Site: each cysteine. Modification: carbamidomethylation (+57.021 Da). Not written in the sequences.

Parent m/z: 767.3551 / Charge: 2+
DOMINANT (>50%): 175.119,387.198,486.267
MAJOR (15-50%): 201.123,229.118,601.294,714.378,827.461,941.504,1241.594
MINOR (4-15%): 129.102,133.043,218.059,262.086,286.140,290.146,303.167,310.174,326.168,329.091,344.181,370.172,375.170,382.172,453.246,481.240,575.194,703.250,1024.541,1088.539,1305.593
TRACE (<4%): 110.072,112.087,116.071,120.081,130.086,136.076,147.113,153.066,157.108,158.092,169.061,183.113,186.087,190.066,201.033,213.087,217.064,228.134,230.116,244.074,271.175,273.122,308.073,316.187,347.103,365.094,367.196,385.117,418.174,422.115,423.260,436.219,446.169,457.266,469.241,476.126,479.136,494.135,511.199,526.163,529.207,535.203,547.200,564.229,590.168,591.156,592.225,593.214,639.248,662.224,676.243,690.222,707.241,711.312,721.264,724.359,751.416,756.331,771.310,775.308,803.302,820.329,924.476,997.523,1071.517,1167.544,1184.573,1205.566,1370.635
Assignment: VEGCM(ox)NLLDVPDR, 0.99
Mods: oxidation on M5
Formula: C62H104N18O23S2
Theoretical neutral mass: 1532.6963 Da
Explained intensity: 78%
Stretches of unproven order: V1-E2
Peaks accounted for:
387.198	y3
486.267	y4
175.119	y1
714.378	y6
601.294	y5
201.123	a2
941.504	y8
229.118	b2
1241.594	y11-CH4SO
827.461	y7
1024.541	y9-CH4SO
370.172	y3-NH3
262.086	int(M(ox)N)
286.140	b3
1088.539	y9
1305.593	y11
218.059	int(GC)
133.043	imm C(cam)
329.091	int(EGC-H2O)
375.170	int(M(ox)NL)
290.146	y2
575.194	b5-H2O
479.136	int(GCM(ox)N)
422.115	int(CM(ox)N)
347.103	int(EGC)
924.476	y8-NH3
308.073	int(CM(ox))
365.094	int(GCM(ox))
213.087	int(PD)
690.222	b6-NH3
820.329	b7
1184.573	y10-CH4SO
158.092	y1-NH3
273.122	y2-NH3
446.169	b4
190.066	int(GC-CO)
535.203	int(CM(ox)NL)
418.174	a4
803.302	b7-NH3
469.241	y4-NH3
494.135	int(EGCM(ox))
157.108	y1-H2O
228.134	int(NL)
756.331	b7-CH4SO
112.087	imm R-NH3
529.207	b5-CH4SO
1370.635	y12-CH4SO
1071.517	y9-NH3

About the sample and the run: The study covers Spodoptera frugiperda and Trichoplusia ni. The peptides come from proteins digested with trypsin. Fragment m/z values are singly charged equivalents where a charge could be assigned, and as recorded otherwise.